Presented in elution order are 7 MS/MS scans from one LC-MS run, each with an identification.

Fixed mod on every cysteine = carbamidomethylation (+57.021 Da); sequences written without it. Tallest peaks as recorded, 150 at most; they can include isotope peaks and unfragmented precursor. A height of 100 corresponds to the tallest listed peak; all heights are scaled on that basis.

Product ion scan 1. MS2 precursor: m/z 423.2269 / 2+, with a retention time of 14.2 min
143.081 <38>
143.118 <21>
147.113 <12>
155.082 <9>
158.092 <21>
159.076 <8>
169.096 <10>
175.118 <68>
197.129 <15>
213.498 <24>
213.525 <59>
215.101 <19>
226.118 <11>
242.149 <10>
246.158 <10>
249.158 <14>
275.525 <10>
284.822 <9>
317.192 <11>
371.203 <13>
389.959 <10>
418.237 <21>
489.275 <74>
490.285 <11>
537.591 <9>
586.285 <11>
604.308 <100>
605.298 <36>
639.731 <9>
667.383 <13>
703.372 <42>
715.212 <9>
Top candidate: AAVDATAAR
Match probability: 99%
Other contenders: none in contention
Molecular formula: C34H60N12O13
Explained intensity: 58%
Measured neutral mass: 844.439 Da
Residues whose order the peaks leave open: none
Matched peaks: 175.12 -> y1 +R | 246.16 -> y2 +A | 317.19 -> y3 +A | 418.24 -> y4 +T | 489.28 -> y5 +A | 604.31 -> y6 +D | 703.37 -> y7 +V | 143.08 -> b2 +AA | 242.15 -> b3 +V | 158.09 -> y1-NH3 | 586.29 -> y6-H2O | 215.10 -> internal-VD

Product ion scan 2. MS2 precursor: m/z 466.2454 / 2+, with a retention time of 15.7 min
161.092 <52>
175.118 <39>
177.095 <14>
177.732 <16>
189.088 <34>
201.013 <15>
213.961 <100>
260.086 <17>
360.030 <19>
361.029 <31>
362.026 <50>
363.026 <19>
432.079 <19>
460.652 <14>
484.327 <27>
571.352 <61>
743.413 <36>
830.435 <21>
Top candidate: TSGDSPIVR
Match probability: 99%
Other contenders: none in contention
Molecular formula: C38H66N12O15
Explained intensity: 49%
Measured neutral mass: 930.476 Da
Residues whose order the peaks leave open: G3-D4, P6-V8
Matched peaks: 175.12 -> y1 +R | 484.33 -> y4 +PIV | 571.35 -> y5 +S | 743.41 -> y7 +GD | 830.44 -> y8 +S | 189.09 -> b2 +TS | 161.09 -> a2 | 260.09 -> internal-SGD

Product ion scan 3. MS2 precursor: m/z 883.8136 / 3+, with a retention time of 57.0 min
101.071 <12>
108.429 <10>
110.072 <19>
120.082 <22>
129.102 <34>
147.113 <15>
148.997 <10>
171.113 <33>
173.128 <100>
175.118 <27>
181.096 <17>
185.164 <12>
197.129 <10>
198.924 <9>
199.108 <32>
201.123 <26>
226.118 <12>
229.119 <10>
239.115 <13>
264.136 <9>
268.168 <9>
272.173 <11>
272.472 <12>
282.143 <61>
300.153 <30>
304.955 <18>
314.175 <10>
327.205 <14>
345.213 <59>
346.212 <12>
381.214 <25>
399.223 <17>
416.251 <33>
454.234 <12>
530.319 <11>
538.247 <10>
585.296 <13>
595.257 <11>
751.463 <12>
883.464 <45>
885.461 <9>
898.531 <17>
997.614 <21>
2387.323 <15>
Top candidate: TVPTTVWIASDGSSHLVQIQIAPTK
Match probability: 90%
Other contenders: none in contention
Molecular formula: C119H193N31O37
Explained intensity: 54%
Measured neutral mass: 2648.419 Da
Residues whose order the peaks leave open: T1-V2, P3-T4, T5-L16, Q18-I21, P23-T24
Matched peaks: 147.11 -> y1 +K | 345.21 -> y3 +PT | 416.25 -> y4 +A | 898.53 -> y8 | 997.61 -> y9 +V | 201.12 -> b2 +TV | 399.22 -> b4 +PT | 129.10 -> y1-H2O | 327.21 -> y3-H2O | 381.21 -> b4-H2O | 173.13 -> a2 | 282.14 -> internal-PTT-H2O | 300.15 -> internal-PTT | 101.07 -> imm. Q | 110.07 -> imm. H | 346.21 -> y3 isotope

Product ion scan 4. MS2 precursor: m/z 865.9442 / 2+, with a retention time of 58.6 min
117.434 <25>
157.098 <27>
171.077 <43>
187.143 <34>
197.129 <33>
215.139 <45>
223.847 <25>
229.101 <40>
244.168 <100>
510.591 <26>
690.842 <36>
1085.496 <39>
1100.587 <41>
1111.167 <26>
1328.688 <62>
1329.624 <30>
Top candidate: LTTSPMLAVLQCGDPK
Match probability: 90%
Other contenders: none in contention
Molecular formula: C74H127N19O24S2
Explained intensity: 56%
Measured neutral mass: 1729.874 Da
Residues whose order the peaks leave open: L1-T2, T3-S4, P5-M6, L7-D14, P15-K16
Matched peaks: 244.17 -> y2 +PK | 1100.59 -> y10 | 1328.69 -> y12 +PM | 215.14 -> b2 +LT | 197.13 -> b2-H2O | 187.14 -> a2 | 229.10 -> internal-PM

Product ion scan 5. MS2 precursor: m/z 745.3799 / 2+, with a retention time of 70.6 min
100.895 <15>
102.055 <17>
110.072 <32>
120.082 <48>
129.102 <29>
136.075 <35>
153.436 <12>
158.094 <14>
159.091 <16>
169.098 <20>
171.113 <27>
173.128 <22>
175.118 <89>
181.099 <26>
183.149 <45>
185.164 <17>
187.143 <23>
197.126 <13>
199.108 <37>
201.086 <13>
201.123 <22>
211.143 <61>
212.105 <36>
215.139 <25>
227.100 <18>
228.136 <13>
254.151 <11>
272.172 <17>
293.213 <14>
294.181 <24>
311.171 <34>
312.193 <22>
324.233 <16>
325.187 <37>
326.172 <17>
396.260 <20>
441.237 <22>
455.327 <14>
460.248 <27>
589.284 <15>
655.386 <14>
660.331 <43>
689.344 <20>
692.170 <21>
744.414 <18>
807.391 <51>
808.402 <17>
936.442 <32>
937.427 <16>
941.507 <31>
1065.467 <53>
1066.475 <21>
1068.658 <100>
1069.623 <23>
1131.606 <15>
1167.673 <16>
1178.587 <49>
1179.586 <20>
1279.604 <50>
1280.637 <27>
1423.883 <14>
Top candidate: IPTLEEFAEAVDR
Match probability: 99%
Other contenders: none in contention
Molecular formula: C66H104N16O23
Explained intensity: 42%
Measured neutral mass: 1488.745 Da
Residues whose order the peaks leave open: I1-P2, A10-D12
Matched peaks: 175.12 -> y1 +R | 460.25 -> y4 +AVD | 589.28 -> y5 +E | 660.33 -> y6 +A | 807.39 -> y7 +F | 936.44 -> y8 +E | 1065.47 -> y9 +E | 1178.59 -> y10 +L | 1279.60 -> y11 +T | 211.14 -> b2 +IP | 312.19 -> b3 +T | 158.09 -> y1-NH3 | 294.18 -> b3-H2O | 183.15 -> a2 | 102.06 -> imm. E | 120.08 -> imm. F | 808.40 -> y7 isotope | 1066.48 -> y9 isotope | 1179.59 -> y10 isotope

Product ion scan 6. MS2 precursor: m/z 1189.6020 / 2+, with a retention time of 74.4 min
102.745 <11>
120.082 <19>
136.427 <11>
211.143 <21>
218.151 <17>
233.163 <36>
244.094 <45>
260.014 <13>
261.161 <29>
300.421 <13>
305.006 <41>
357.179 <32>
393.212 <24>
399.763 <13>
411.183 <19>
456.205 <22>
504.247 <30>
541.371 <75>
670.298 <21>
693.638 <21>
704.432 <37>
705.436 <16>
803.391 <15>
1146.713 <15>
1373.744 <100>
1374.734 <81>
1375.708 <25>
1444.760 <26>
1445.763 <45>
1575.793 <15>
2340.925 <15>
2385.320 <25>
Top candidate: FLDQLDAMAPATADVDYPLLAK
Match probability: 90%
Other contenders: none in contention
Molecular formula: C108H168N24O34S
Explained intensity: 60%
Measured neutral mass: 2377.189 Da
Residues whose order the peaks leave open: F1-L2, D3-Q4, L5-A7, P10-D16, P18-L20, A21-K22
Matched peaks: 218.15 -> y2 +AK | 541.37 -> y5 +PLL | 704.43 -> y6 +Y | 1373.74 -> y13 | 1444.76 -> y14 +A | 1575.79 -> y15 +M | 261.16 -> b2 +FL | 504.25 -> b4 +DQ | 803.39 -> b7 +LDA | 233.16 -> a2 | 211.14 -> internal-PL | 244.09 -> internal-DQ | 357.18 -> internal-LDQ | 120.08 -> imm. F | 705.44 -> y6 isotope | 1445.76 -> y14 isotope

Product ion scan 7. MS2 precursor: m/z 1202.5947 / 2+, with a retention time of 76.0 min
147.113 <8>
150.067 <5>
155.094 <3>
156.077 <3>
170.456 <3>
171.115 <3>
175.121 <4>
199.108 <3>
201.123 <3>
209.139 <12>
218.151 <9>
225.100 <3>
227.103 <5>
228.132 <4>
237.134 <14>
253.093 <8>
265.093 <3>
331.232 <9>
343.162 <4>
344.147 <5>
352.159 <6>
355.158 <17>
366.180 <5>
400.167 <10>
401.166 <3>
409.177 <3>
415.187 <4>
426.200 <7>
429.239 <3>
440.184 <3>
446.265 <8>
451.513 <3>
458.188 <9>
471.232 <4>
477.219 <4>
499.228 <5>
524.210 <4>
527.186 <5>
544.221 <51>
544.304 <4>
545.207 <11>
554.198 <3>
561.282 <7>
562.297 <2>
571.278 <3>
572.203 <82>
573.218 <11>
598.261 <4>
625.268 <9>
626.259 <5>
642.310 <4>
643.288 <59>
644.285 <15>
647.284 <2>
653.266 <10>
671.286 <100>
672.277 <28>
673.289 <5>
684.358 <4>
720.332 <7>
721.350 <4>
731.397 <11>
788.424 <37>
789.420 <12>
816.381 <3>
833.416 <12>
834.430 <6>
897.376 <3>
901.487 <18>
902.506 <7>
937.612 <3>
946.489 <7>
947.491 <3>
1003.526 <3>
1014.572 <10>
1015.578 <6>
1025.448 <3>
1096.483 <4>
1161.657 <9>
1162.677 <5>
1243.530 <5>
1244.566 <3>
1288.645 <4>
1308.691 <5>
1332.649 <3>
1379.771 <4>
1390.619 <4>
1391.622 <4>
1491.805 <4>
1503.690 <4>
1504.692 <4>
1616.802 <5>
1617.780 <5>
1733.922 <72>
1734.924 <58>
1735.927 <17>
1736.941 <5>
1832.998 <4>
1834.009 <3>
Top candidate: GDFDHVPEQAFFLIGGLDDLAK
Match probability: 99%
Other contenders: none in contention
Molecular formula: C111H162N26O34
Explained intensity: 71%
Measured neutral mass: 2403.175 Da
Residues whose order the peaks leave open: G1-H5, P7-E8, G16-L17
Matched peaks: 147.11 -> y1 +K | 218.15 -> y2 +A | 331.23 -> y3 +L | 446.27 -> y4 +D | 561.28 -> y5 +D | 731.40 -> y7 +GL | 788.42 -> y8 +G | 901.49 -> y9 +I | 1014.57 -> y10 +L | 1161.66 -> y11 +F | 1379.77 -> y13 +AF | 1733.92 -> y16 +PEQ | 1833.00 -> y17 +V | 572.20 -> b5 | 671.29 -> b6 +V | 897.38 -> b8 +PE | 1025.45 -> b9 +Q | 1096.48 -> b10 +A | 1243.53 -> b11 +F | 1390.62 -> b12 +F | 1503.69 -> b13 +L | 1616.80 -> b14 +I | 201.12 -> y2-NH3 | 429.24 -> y4-NH3 | 554.20 -> b5-H2O | 653.27 -> b6-H2O | 544.22 -> a5 | 643.29 -> a6 | 171.12 -> internal-IG | 199.11 -> internal-PE-CO | 209.14 -> internal-HV-CO | 225.10 -> internal-DH-CO | 227.10 -> internal-PE | 237.13 -> internal-HV | 253.09 -> internal-DH | 343.16 -> internal-GGLD | 344.15 -> internal-LDD | 401.17 -> internal-GLDD | 415.19 -> internal-DDLA | 426.20 -> internal-PEQA | 789.42 -> y8 isotope | 1015.58 -> y10 isotope | 1391.62 -> b12 isotope | 1504.69 -> b13 isotope | 1734.92 -> y16 isotope | 1735.93 -> y16 2nd isotope | 1736.94 -> y16 3rd isotope | 1834.01 -> y17 isotope

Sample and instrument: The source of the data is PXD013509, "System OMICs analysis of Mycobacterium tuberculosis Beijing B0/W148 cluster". Derived from Mycobacterium tuberculosis. Experimental condition: material: cells; medium: Middlebrook 7H9 with OADC; extract: whole-cell lysate, in-gel trypsin digest. The digesting enzyme was trypsin. Recorded on Q Exactive.